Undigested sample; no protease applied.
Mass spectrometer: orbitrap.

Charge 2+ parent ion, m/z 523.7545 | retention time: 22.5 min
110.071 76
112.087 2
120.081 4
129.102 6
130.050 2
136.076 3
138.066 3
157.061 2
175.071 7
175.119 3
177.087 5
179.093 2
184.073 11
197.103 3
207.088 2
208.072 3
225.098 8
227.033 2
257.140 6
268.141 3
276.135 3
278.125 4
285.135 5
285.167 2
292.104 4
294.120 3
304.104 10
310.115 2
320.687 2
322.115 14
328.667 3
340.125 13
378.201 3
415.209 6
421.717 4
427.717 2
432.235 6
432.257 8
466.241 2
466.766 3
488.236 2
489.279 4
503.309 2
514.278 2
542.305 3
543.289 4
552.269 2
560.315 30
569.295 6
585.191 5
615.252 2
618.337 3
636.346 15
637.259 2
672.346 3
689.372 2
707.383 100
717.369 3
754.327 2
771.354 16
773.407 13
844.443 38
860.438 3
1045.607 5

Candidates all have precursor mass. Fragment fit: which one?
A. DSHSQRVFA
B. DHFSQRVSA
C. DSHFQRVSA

The answer is C, DSHFQRVSA.

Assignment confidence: near certain
Identified fragments: H immonium 110.071 | R-NH3 immonium 112.087 | F immonium 120.081 | a2 175.071 | y2 177.087 | int. SH-CO 197.103 | int. SH-H2O 207.088 | int. SH 225.098 | int. HF-CO 257.140 | int. FQ 276.135 | int. HF 285.135 | int. QR 285.167 | b3-H2O 322.115 | b3 340.125 | int. FQR 432.235 | y4 432.257 | y8^2 466.241 | y5-H2O 542.305 | y5-NH3 543.289 | y5 560.315 | int. HFQR 569.295 | b5 615.252 | y6-H2O 689.372 | y6 707.383 | b6-NH3 754.327 | b6 771.354 | y7 844.443